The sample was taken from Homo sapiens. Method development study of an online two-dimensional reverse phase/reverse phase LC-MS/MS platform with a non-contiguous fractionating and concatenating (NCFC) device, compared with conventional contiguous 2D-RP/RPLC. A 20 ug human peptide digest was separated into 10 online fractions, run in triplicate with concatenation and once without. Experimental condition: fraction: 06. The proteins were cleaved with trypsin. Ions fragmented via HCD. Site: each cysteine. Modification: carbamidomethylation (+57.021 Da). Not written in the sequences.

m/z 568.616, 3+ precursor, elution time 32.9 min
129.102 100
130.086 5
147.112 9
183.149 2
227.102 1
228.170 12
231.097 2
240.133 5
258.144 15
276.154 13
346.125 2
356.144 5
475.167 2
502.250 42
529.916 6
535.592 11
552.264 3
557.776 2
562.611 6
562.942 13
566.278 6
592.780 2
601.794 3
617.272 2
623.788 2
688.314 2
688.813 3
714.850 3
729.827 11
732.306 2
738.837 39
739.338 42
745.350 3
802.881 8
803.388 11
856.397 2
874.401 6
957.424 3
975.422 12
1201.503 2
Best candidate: VKTEDEKEKDPEEK
Certainty: high, 99%
Close rivals: nothing close
PTMs: none; Elemental formula: C71H118N18O30; Matched intensity: 90%; Protein: Histone deacetylase 1 (HDAC1, Q13547); Neutral mass: 1702.826 Da
Explained peaks: 129.102 [y1-18], 130.086 [y1-17], 147.112 [y1], 227.102 [int PE], 228.170 [b2], 231.097 [int TE], 258.144 [y2-18], 276.154 [y2], 346.125 [int TED], 356.144 [int PEE], 475.167 [int TEDE], 502.250 [y4], 535.592 [y13^3], 562.611 [p-18^3], 562.942 [p-17^3], 566.278 [y9^2], 601.794 [b10^2], 617.272 [y5], 623.788 [y10^2], 688.314 [y11^2], 688.813 [y11^2 isotope], 714.850 [b12^2], 729.827 [y12-18^2], 738.837 [y12^2], 739.338 [y12^2 isotope], 802.881 [y13^2], 803.388 [y13^2 isotope], 856.397 [y7-18], 874.401 [y7]